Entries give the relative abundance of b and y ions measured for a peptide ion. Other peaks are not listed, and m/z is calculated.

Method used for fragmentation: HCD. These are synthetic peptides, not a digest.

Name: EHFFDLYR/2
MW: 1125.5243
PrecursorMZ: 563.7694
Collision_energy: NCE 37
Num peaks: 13
175.119 34 y1
267.109 72 b2
338.182 10 y2
414.177 20 b3
451.266 70 y3
499.248 12 y7++
561.246 1 b4
566.293 24 y4
676.273 1 b5
713.362 62 y5
789.357 1 b6
860.430 100 y6
997.489 1 y7

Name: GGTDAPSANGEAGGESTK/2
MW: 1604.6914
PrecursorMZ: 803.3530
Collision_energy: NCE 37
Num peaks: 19
115.050 4 b2
147.113 15 y1
216.098 10 b3
248.160 15 y2
331.125 33 b4
335.193 37 y3
402.162 37 b5
464.235 12 y4
521.257 19 y5
578.278 63 y6
586.247 11 b7
602.776 32 y13++
649.315 85 y7
778.358 13 y8
835.379 71 y9
949.422 62 y10
1020.459 50 y11
1107.491 47 y12
1204.544 100 y13

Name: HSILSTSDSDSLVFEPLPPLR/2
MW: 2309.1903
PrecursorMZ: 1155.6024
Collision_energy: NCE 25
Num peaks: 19
225.098 47 b2
338.182 48 b3
451.266 58 b4
482.309 100 y4
692.445 77 y6
821.488 18 y7
841.405 48 b8
928.437 19 b9
968.556 52 y8
1043.464 49 b10
1067.625 51 y9
1267.741 27 y11
1342.649 50 b13
1469.800 25 y13
1618.760 49 b15
1671.859 24 y15
1828.896 43 b17
1859.938 49 y17
1973.023 20 y18